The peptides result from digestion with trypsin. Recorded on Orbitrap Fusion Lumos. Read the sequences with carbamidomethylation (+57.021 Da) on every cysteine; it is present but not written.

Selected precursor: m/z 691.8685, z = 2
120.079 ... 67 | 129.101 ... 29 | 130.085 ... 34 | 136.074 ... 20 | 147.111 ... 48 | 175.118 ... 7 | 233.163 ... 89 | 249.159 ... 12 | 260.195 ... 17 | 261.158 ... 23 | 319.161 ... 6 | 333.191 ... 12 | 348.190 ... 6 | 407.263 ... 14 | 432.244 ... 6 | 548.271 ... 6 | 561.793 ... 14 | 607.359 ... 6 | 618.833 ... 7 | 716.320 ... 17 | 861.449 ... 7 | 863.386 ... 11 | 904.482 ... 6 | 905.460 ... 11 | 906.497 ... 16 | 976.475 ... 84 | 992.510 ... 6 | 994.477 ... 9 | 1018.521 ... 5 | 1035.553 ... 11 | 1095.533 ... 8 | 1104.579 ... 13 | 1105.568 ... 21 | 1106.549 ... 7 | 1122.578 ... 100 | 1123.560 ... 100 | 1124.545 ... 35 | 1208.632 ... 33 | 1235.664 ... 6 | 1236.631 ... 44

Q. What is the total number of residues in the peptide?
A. Length: 11 residues.

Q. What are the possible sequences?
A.
1) FISELRDDFLK [0.99]

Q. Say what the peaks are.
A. 120.079 (Imm-F); 129.101 (y1-18); 130.085 (y1-17); 147.111 (y1); 233.163 (a2); 260.195 (y2); 261.158 (b2); 319.161 (y5^2); 348.190 (b3); 407.263 (y3); 561.793 (y9^2); 861.449 (b7); 906.497 (y7); 976.475 (b8); 1018.521 (y8-17); 1035.553 (y8); 1104.579 (y9-18); 1105.568 (y9-17); 1122.578 (y9); 1123.560 (b9); 1208.632 (a10); 1235.664 (y10); 1236.631 (b10)

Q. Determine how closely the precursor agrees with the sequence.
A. The theoretical value, m/z 691.8694, yields a relative error of -1.2 ppm.

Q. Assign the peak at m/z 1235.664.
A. m/z 1235.664 represents y10, namely the last 10 residues (ISELRDDFLK), charge 1+.

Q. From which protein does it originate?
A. Cytochrome P450 7B1 (CYP7B1, O75881), residues 208 to 218.